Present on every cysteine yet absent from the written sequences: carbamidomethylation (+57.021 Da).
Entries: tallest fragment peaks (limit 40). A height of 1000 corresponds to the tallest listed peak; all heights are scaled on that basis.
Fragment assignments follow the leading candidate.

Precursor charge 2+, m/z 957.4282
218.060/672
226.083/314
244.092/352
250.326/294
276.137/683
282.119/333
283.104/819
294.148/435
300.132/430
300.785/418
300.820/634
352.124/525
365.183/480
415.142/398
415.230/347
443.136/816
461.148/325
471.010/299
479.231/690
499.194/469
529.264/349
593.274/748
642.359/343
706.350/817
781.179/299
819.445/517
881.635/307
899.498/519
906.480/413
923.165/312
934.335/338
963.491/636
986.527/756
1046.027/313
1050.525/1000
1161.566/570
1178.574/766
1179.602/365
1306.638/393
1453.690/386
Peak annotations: y(2) 294.148, y(3) 365.183, y(4) 479.231, y(5) 593.274, y(6) 706.350, y(7) 819.445, y(8) 906.480, y(9) 963.491, y(10) 1050.525, y(11) 1178.574, y(12) 1306.638, y(13) 1453.690, b(2) 244.092, b(4) 461.148, y(2)-H2O 276.137, y(4)-CH4SO 415.230, y(6)-CH4SO 642.359, y(9)-CH4SO 899.498, y(10)-CH4SO 986.527, y(11)-NH3 1161.566, b(2)-H2O 226.083, b(3)-H2O 283.104, b(4)-H2O 443.136, b(8)-NH3 934.335, int GC 218.060, int NNA 300.132
Best candidate: ENGCFQQSGSLLNNAM[+15.9949]K, very strong
Chemical formula: C77H124N24O29S2; Theoretical neutral mass: 1912.8407 Da; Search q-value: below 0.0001; Observed mass: 1912.842 Da

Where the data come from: Taxonomy: Rattus norvegicus. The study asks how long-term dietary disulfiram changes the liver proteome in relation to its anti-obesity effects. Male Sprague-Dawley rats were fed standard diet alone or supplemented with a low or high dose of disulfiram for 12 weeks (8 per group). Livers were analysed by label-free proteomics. Enzyme used for proteolysis: trypsin. Spectra from Q Exactive, fragmentation method HCD.